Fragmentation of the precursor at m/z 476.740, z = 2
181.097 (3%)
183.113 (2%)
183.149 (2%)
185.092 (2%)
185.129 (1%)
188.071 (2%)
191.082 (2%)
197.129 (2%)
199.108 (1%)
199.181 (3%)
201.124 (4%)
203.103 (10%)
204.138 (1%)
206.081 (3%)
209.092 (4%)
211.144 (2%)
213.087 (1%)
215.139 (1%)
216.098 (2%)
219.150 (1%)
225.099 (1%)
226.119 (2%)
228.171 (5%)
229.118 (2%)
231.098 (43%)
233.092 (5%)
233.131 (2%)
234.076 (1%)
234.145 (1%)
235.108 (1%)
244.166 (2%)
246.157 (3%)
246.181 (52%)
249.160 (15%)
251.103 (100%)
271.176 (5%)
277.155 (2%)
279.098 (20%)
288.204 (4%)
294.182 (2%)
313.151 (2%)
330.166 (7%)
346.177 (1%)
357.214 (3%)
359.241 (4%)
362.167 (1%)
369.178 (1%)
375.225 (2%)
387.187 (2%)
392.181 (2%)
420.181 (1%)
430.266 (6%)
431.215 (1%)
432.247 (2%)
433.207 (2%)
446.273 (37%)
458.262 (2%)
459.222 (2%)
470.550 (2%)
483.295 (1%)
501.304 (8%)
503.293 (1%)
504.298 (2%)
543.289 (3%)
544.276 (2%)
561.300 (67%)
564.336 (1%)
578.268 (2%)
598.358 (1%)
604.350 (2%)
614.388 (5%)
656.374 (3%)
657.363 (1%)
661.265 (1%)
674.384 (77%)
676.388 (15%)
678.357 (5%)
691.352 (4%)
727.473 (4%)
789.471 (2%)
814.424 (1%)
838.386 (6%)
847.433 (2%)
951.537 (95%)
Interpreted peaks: 288.204 -> y2 | 359.241 -> y3 | 446.273 -> y4 | 561.300 -> y5 | 674.384 -> y6 | 279.098 -> b2 | 392.181 -> b3 | 271.176 -> y2-NH3 | 543.289 -> y5-H2O | 544.276 -> y5-NH3 | 656.374 -> y6-H2O | 657.363 -> y6-NH3 | 251.103 -> a2 | 185.129 -> int(AI) | 201.124 -> int(LD-CO) | 229.118 -> int(LD) | 249.160 -> int(YL-CO) | 277.155 -> int(YL) | 387.187 -> int(LDSA)
Candidate: DYLDSAIR (99%)
Molecular formula: C41H65N11O15; Calculated mass: 951.4662 Da

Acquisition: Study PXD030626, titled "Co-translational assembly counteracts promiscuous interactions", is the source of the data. Species sampled: Saccharomyces cerevisiae. Sample conditions: material: affinity pull-down eluate. The digestion used trypsin. Recorded on Orbitrap Fusion Lumos. Multiply charged fragments may be listed at their singly charged m/z, since the data were charge-deconvoluted.